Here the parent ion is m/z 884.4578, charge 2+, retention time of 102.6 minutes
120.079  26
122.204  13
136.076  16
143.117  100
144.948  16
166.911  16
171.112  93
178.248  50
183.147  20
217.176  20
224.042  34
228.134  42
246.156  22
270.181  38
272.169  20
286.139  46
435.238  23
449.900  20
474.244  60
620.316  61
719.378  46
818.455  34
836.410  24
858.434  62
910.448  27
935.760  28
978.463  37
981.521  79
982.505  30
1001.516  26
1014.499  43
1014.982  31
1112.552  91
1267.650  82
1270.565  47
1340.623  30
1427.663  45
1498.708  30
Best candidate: AVVASDIMYVVGQYPR
Chance of being right: 99%
Also possible: n/a
Molecular formula: C80H126N20O23S
Precursor error: -0.8 ppm
Share of listed intensity explained: 41%
Backbone bonds with an ion: 9 of 15
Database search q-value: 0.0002
Observed mass: 1766.901 Da
Residues the ladder does not order: A1-V2, A4-I7, G12-Q13, P15-R16
Fragment matches: imm(Y) = 136.076, a_2 = 143.117, b_2 = 171.112, b_3 = 270.181, y_2 = 272.169, y_3 = 435.238, y_5 = 620.316, y_6 = 719.378, y_7 = 818.455, y_8 = 981.521, y_9 = 1112.552, y_13 = 1498.708

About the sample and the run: Yeast (Saccharomyces cerevisiae) strains expressing HA-tagged Tom40 or a Tom40-18 variant were compared with a pdr5-deletion strain carrying the empty p426-ADH vector, four replicates each. The design likely probes proteins associated with the mitochondrial outer membrane translocase Tom40. The sample: organism: Saccharomyces cerevisiae. Protein cleavage by trypsin. Spectra were acquired by HCD fragmentation.